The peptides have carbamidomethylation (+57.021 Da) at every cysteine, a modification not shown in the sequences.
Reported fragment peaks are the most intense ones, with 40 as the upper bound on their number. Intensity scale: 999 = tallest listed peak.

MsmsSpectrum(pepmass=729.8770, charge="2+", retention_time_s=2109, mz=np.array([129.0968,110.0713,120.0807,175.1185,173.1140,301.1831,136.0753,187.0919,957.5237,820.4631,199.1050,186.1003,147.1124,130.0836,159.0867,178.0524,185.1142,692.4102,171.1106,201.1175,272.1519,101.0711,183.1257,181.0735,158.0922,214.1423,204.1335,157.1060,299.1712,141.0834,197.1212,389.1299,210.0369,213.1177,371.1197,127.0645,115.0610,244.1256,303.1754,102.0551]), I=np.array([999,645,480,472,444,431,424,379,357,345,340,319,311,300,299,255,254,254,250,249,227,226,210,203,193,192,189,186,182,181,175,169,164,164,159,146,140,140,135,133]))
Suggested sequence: DADSIHQYLLQR
P(correct): 0.99
Modified residues: none | Molecular formula: C63H99N19O21 | Error: +9.0 ppm | Protein match: Puromycin-sensitive aminopeptidase (Npepps, Q11011) | Location: 902-913 | Precursor neutral mass: 1457.739 Da | Order not fixed by the main ion series: D1-S4, Y8-L10
What each peak is: 101.0711 Q immonium, 110.0713 H immonium, 136.0753 Y immonium, 157.1060 y1-H2O, 158.0922 y1-NH3, 175.1185 y1, 303.1754 y2, 371.1197 b4-H2O, 389.1299 b4, 692.4102 y5, 820.4631 y6, 957.5237 y7

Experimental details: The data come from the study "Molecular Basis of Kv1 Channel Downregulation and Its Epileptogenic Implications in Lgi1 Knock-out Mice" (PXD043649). Origin (species): Mus musculus. Recorded for this sample: extract: anti-Kv1.2 immunoprecipitate (CHAPS-solubilised). The digest was prepared with trypsin. MS used: Q Exactive.